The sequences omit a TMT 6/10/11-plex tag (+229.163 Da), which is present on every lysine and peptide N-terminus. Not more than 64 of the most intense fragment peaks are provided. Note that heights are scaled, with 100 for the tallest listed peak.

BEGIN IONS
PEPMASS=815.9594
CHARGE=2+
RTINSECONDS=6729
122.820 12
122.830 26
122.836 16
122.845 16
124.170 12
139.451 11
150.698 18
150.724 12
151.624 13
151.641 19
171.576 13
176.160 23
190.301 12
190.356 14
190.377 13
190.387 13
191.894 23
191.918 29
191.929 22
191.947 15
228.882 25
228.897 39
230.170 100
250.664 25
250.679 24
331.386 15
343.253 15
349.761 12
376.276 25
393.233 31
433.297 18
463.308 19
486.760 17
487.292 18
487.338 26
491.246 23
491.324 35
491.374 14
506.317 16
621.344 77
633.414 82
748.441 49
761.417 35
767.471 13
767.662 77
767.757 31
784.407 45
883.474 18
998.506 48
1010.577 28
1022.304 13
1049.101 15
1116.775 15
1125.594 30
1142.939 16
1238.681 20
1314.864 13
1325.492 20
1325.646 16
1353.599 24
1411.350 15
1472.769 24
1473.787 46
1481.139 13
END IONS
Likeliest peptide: YIDYVN(+0.98)GISK
Confidence: 99%
Precursor mass error: +1.4 ppm
Cleavages seen: 8 of 9
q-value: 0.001
Assignments: 230.170: intact tag | 376.276: y1 | 393.233: b1 | 463.308: y2 | 491.246: int(IDYV) | 506.317: b2 | 621.344: b3 | 633.414: y4 | 748.441: y5 | 784.407: b4 | 883.474: b5 | 998.506: b6 | 1010.577: y7 | 1125.594: y8 | 1238.681: y9

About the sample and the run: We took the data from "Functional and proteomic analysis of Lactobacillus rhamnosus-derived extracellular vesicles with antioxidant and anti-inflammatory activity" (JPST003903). Species: Lacticaseibacillus rhamnosus. Conditions of this sample: strain: BS-Pro-8 (KCTC 15876BP); material: bacterial vesicles (extracellular vesicles and cell-derived vesicles, pooled); method: TMT 6-plex, nano-LC C18, Orbitrap Exploris 480; tmt channels: extracellular vesicles and cell-derived vesicles. The protease used was trypsin. Ion dissociation was performed by HCD.